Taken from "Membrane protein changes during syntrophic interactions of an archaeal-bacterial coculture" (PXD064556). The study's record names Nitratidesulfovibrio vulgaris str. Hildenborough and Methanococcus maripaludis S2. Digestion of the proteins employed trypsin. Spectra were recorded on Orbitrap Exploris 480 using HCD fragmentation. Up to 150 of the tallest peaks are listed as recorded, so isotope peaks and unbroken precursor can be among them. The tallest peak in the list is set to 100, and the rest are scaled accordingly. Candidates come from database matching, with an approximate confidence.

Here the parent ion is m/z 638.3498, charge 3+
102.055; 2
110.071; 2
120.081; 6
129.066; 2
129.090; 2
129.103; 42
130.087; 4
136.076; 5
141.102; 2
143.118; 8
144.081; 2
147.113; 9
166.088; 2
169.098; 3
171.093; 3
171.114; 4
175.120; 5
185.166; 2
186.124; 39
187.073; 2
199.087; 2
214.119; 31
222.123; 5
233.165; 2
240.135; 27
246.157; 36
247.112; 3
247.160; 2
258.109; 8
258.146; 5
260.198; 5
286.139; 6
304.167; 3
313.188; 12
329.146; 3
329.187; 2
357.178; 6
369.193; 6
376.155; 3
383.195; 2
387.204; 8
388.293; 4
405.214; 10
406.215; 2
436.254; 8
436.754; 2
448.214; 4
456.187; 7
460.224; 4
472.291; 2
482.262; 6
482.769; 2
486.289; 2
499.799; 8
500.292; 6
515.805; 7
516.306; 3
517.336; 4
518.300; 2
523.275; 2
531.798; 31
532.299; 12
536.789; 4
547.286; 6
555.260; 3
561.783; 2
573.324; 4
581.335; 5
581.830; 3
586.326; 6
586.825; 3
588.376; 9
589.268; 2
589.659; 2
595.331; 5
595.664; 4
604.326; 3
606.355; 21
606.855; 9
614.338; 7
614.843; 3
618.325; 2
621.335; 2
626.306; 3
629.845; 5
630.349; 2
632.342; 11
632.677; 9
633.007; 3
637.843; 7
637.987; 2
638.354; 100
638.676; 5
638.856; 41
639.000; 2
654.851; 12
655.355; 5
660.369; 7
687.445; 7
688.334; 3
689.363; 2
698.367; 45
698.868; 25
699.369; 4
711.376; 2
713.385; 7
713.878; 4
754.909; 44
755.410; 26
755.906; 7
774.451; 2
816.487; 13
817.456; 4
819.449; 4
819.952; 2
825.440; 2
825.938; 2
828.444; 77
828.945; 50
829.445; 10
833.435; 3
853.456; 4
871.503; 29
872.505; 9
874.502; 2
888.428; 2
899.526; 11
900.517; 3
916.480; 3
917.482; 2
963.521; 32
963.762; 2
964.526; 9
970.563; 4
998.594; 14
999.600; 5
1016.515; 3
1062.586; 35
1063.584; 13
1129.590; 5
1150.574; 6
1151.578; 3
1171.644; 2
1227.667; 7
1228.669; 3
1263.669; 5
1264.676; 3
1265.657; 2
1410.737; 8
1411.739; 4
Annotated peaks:
mz,ion
175.12,y1 +R
246.16,y2 +A
448.21,y4 +SD
547.29,y5 +V
660.37,y6 +L
874.50,y8 +TL
515.81,y9^2 +R
573.32,y10^2 +D
654.85,y11^2 +Y
698.37,y12^2 +S
754.91,y13^2 +L
828.44,y14^2 +F
595.33,y15^3 +K
258.15,b2 +EK
405.21,b3 +F
518.30,b4 +L
689.36,y12-H2O^2
240.14,b2-H2O
387.20,b3-H2O
500.29,b4-H2O
561.78,b9-H2O^2
618.33,b10-H2O^2
825.44,b14-H2O^2
102.06,a1
632.34,prec-H2O^3
120.08,F immonium
136.08,Y immonium
247.16,y2 iso1
406.22,b3 iso1
516.31,y9^2 iso1
595.66,y15^3 iso1
632.68,prec-H2O^3 iso1
633.01,prec-H2O^3 iso2
655.36,y11^2 iso1
698.87,y12^2 iso1
699.37,y12^2 iso2
755.41,y13^2 iso1
755.91,y13^2 iso2
825.94,b14-H2O^2 iso1
828.95,y14^2 iso1
829.45,y14^2 iso2
Putative peptide: EKFLSYDRTLLVSDAR
Probability: 90%
Mods: none | Formula: C85H137N23O27 | Calculated mass: 1912.0054 Da | Error: +11.6 ppm | Matched intensity: 37% | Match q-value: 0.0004 | Protein's organism: Methanococcus maripaludis | Order not shown by the fragments: T9-L10, S13-D14